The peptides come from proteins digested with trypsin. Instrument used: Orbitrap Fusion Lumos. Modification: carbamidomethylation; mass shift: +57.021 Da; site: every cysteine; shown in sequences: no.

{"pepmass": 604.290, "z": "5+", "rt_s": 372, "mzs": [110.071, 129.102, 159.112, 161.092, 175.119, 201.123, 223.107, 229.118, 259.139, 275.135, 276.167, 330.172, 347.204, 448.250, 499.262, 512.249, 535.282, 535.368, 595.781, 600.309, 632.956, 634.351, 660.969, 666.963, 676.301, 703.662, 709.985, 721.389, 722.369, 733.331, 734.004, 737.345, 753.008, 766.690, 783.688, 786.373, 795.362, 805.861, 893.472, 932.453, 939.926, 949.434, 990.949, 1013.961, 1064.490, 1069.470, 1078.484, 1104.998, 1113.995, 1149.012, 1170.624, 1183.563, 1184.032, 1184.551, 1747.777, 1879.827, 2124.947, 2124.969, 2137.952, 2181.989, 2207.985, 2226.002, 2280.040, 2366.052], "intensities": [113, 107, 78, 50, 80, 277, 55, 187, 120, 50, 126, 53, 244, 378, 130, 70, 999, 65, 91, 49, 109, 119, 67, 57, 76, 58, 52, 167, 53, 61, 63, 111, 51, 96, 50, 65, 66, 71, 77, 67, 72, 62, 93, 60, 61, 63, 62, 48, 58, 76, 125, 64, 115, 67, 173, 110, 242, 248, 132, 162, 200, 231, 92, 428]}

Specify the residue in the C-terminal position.
R (arginine).

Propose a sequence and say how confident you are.
VETVNREPLTMHSDREDDTASVSTATR
Match confidence: confident

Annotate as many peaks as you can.
  110.07 immonium H
  175.12 y_1
  201.12 a_2
  229.12 b_2
  259.14 y_2-NH3
  276.17 y_2
  330.17 b_3
  347.20 y_3
  448.25 y_4
  499.26 VNRE internal
  535.28 y_5
  634.35 y_6
  721.39 y_7
  795.36 b_21^3
  805.86 y_15^2
  893.47 y_9
  939.93 y_17^2
  1105.00 b_19-NH3^2
  1149.01 b_20^2
  1184.03 b_21-NH3^2
  1747.78 y_16
  2124.97 b_18
  2207.99 b_19-H2O
  2226.00 b_19
  2280.04 b_20-NH3
  2366.05 b_21-H2O